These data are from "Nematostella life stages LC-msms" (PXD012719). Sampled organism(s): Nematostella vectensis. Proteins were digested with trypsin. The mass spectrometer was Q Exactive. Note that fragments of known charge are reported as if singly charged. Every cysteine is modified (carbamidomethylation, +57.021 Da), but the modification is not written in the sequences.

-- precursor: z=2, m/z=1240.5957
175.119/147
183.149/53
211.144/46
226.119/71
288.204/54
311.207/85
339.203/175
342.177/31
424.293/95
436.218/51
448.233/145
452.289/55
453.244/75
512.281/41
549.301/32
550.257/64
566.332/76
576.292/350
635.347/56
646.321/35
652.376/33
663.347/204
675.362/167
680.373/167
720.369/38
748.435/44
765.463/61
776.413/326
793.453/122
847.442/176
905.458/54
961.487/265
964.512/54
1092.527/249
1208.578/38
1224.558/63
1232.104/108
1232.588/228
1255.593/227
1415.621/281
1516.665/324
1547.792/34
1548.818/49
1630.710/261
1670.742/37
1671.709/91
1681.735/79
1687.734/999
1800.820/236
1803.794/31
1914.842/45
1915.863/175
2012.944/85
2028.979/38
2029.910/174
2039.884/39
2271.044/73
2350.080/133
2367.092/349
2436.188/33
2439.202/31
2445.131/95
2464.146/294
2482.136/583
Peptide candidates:
  LPAGLNNLGNTCYMNATVQCLR - very strong
Molecular formula: C103H170N32O33S3
Calculated mass: 2479.1770 Da
Share of listed intensity explained: 69%
Backbone bonds with an ion: 20 of 21
Source protein: Ubiquitin carboxyl-terminal hydrolase (NEMVEDRAFT_v1g189407, A7SFZ8)
Peaks accounted for: 175.12 = y1 | 183.15 = a2 | 211.14 = b2 | 226.12 = internal-PAG | 288.20 = y2 | 311.21 = a4 | 339.20 = b4 | 342.18 = internal-LNN | 424.29 = a5 | 448.23 = y3 | 452.29 = b5 | 453.24 = internal-PAGLN | 549.30 = b6-17 | 566.33 = b6 | 576.29 = y4 | 652.38 = a7 | 663.35 = b7-17 | 675.36 = y5 | 680.37 = b7 | 765.46 = a8 | 776.41 = y6 | 793.45 = b8 | 847.44 = y7 | 961.49 = y8 | 964.51 = b10 | 1092.53 = y9 | 1208.58 = b12-17 | 1255.59 = y10 | 1415.62 = y11 | 1516.67 = y12 | 1630.71 = y13 | 1687.73 = y14 | 1800.82 = y15 | 1914.84 = y16 | 2350.08 = y21-17 | 2367.09 = y21